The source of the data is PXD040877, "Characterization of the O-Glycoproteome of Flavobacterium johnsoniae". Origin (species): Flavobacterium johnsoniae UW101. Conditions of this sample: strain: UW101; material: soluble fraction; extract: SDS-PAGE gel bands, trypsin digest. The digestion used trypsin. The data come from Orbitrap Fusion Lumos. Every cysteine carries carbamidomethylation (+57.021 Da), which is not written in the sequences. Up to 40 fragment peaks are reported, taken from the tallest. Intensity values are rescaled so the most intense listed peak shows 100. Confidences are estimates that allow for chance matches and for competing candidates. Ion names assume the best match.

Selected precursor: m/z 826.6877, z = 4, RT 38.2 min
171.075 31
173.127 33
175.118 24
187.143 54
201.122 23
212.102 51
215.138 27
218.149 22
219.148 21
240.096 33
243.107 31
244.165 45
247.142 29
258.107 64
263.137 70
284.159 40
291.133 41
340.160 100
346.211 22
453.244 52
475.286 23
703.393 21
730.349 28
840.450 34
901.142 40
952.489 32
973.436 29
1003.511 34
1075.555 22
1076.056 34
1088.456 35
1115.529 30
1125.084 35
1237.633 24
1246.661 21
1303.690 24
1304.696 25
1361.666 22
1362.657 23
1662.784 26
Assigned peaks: 475.286 -> y(4) | 703.393 -> y(6) | 840.450 -> y(7) | 1003.511 -> y(8) | 1303.690 -> y(11) | 1662.784 -> y(14) | 952.489 -> y(16)++ | 1075.555 -> y(18)++ | 1125.084 -> y(19)++ | 901.142 -> y(23)+++ | 171.075 -> b(2)-H2O | 258.107 -> b(3)-H2O | 340.160 -> internal PNQ | 346.211 -> internal VFV | 453.244 -> internal IPNQ | 1076.056 -> y(18)++ M+1 | 1304.696 -> y(11) M+1
Proposed sequence: TSSITIPNQIVFVIKDEDATKYHLDNTLK, 0.90
Theoretical neutral mass: 3302.7398 Da
Precursor error: -5.5 ppm
Explained intensity: 45%
Bond coverage: 10 of 28
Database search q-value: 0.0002
Source protein: Nucleotidyl transferase (Fjoh_0349, A5FN27)
Position in protein: 42-70
Measured neutral mass: 3302.722 Da